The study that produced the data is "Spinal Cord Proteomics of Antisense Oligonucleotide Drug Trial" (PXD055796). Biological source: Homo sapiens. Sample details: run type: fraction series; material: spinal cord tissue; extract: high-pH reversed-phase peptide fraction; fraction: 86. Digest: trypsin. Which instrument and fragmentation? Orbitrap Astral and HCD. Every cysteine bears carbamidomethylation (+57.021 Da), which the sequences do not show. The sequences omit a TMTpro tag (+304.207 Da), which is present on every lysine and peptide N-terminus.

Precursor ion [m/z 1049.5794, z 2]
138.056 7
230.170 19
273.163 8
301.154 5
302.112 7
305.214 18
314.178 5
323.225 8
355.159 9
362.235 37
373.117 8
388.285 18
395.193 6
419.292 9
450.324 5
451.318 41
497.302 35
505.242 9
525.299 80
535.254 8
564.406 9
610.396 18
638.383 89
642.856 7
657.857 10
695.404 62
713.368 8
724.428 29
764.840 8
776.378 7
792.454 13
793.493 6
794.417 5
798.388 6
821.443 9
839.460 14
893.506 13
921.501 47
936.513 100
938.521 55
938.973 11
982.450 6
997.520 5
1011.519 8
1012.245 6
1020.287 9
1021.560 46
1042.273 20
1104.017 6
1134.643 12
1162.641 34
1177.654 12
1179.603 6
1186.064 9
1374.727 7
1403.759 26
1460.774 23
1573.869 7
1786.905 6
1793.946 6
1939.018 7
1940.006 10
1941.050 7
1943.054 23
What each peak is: 936.513 is y5, 638.383 is b3, 525.299 is b2, 695.404 is b4, 921.501 is b6, 451.318 is y1, 362.235 is b1, 497.302 is a2, 1162.641 is b8, 724.428 is y3, 1403.759 is y9, 1460.774 is y10, 610.396 is a3, 305.214 is whole tag, 839.460 is y4, 792.454 is b5, 893.506 is a6, 1177.654 is y7, 1134.643 is a8, 355.159 is internal-PEQ, 564.406 is y2, 821.443 is y4-H2O, 373.117 is internal-PDC, 1374.727 is b10, 1573.869 is y11
Likeliest peptide: GYLGPEQLPDCLK
Assignment confidence: 99%
Mods: only the fixed ones
Molecular formula: C82[13C]14H154N18[15N]4O27S
Error: +0.8 ppm
Intensity explained: 64%
Cleavages seen: 11 of 12
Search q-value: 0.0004
Protein match: Malate dehydrogenase, mitochondrial (MDH2, P40926)
Location: 79-91
Observed mass: 2097.144 Da
Residues the ladder does not order: Q7-L8